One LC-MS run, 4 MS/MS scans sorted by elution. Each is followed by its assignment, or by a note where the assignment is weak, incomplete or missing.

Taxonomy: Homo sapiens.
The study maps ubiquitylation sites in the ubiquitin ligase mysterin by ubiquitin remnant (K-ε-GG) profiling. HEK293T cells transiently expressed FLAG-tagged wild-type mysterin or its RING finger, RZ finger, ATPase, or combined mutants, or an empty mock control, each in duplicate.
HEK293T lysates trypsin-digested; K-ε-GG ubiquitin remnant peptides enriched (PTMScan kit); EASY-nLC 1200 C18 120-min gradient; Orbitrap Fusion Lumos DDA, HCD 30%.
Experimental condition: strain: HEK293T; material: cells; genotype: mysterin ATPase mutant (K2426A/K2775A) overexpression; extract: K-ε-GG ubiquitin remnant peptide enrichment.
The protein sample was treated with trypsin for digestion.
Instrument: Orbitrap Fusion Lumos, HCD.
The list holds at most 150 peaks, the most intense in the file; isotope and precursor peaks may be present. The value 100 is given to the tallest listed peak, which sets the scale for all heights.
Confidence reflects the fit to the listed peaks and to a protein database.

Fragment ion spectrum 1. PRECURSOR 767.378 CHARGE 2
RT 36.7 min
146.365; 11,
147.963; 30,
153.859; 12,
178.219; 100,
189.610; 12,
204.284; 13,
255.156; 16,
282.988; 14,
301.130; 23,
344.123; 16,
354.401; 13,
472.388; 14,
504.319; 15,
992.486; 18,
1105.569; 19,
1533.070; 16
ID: YHQIGSGK[GG]C[Carbamidomethyl]EIK
Reliability: moderate
Alternatives: YHQIGSGKC[Carbamidomethyl]EIK[GG] (very low)
The doubt is over which residue is modified.
Protein match: Heterogeneous nuclear ribonucleoprotein D-like (HNRNPDL, O14979); Measured neutral mass: 1532.741 Da
Matched peaks for the first candidate:
  301.130 b2
  992.486 y8
  1105.569 y9

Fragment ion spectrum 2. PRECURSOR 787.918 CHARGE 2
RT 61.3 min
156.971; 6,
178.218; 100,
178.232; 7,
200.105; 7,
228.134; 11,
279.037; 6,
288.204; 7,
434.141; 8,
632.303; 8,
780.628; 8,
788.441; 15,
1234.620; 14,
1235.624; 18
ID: GVAINFVK[GG]NDDIR
Reliability: high
Calculated mass: 1573.8213 Da; Explained intensity: 27%; Protein match: Eukaryotic initiation factor 4A-III (EIF4A3, P38919); Measured neutral mass: 1573.821 Da; Order not shown by the fragments: G1-A3, N5-K8, N9-D11, I12-R13
Matched peaks:
  228.134 b3
  288.204 y2
  632.303 y5
  1234.620 y9
  1235.624 y9 iso1

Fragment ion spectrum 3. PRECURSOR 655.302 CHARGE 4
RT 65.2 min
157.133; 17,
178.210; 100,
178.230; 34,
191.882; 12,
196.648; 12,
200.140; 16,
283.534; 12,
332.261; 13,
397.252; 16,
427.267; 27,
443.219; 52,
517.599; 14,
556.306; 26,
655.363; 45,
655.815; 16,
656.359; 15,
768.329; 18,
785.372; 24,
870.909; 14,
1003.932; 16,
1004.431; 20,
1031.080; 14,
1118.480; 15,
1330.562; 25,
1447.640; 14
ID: ALK[GG]GQYNFDHPDAFDNDLMHR
Reliability: high
Calculated mass: 2617.1768 Da; Explained intensity: 35%; Protein match: Uridine-cytidine kinase 1 (UCK1, Q9HA47); Measured neutral mass: 2617.179 Da; Order not shown by the fragments: A1-K3, G4-Q5, Y6-H10, P11-D15, N16-D17, M19-R21
Matched peaks:
  157.133 a2
  427.267 b3
  443.219 y3
  556.306 y4
  785.372 y6
  1003.932 y16(2+)
  1004.431 y16(2+) iso1
  1330.562 y11

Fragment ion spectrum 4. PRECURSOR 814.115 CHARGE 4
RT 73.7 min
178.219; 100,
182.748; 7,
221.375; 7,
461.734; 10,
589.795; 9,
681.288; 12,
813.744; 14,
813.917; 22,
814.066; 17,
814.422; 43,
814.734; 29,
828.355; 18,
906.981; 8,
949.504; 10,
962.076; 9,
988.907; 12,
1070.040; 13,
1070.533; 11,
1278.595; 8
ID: AQQMHTGPVLDVC[Carbamidomethyl]WSDDGSK[GG]VFTASC[Carbamidomethyl]DK
Reliability: low
Measured neutral mass: 3252.431 Da
Matched peaks:
  589.795 b11(2+)
  681.288 y6
  828.355 y7
  988.907 y16(2+)